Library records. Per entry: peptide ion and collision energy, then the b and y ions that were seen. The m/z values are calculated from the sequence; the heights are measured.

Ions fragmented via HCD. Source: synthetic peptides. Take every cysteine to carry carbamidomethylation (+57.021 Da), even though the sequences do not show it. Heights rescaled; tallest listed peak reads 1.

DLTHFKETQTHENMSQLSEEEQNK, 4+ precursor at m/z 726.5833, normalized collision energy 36
<pre>
147.113,0.35 y1
229.118,0.24 b2
261.156,0.36 y2
389.214,0.21 y3
467.225,0.32 b4
518.257,0.38 y4
527.915,0.87 b13^3
614.293,0.22 b5
647.299,0.47 y5
669.826,0.26 b11^2
734.347,0.32 b12^2
776.342,0.43 y6
791.368,0.82 b13^2
856.888,0.42 b14^2
863.374,1.00 y7
892.405,0.16 y22^3
900.404,0.43 b15^2
964.434,0.47 b16^2
976.458,0.27 y8
</pre>

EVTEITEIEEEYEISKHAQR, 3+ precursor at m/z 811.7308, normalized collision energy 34
<pre>
175.119,0.52 y1
229.118,0.51 b2
256.140,0.04 y4^2
303.178,0.17 y2
330.166,0.21 b3
374.215,0.49 y3
459.209,0.18 b4
484.767,0.06 y8^2
511.274,0.89 y4
566.299,0.17 y9^2
572.293,0.07 b5
630.820,0.14 y10^2
639.369,0.32 y5
695.341,0.20 y11^2
726.401,1.00 y6
759.863,0.31 y12^2
816.405,0.35 y13^2
839.485,0.58 y7
880.926,0.24 y14^2
931.450,0.57 y15^2
968.527,0.51 y8
987.992,0.14 y16^2
1103.037,0.09 y18^2
1131.591,0.64 y9
1260.633,0.42 y10
1389.676,0.39 y11
1518.718,0.42 y12
1631.802,0.15 y13
</pre>

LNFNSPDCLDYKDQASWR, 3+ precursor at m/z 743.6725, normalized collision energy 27
<pre>
175.119,0.04 y1
228.134,0.67 b2
361.198,0.02 y2
375.203,0.11 b3
445.728,0.02 y7^2
448.230,0.04 y3
489.246,0.04 b4
519.267,0.06 y4
527.259,0.13 y8^2
576.278,0.05 b5
584.773,0.04 y9^2
641.315,0.03 y10^2
647.326,0.10 y5
721.330,0.15 y11^2
762.353,0.13 y6
778.844,0.08 y12^2
827.370,1.00 y13^2
870.886,0.66 y14^2
890.448,0.05 y7
927.907,0.55 y15^2
1001.442,0.69 y16^2
1053.511,0.08 y8
1058.463,0.14 y17^2
1168.538,0.06 y9
1281.622,0.02 y10
1441.653,0.02 y11
1653.733,0.01 y13
</pre>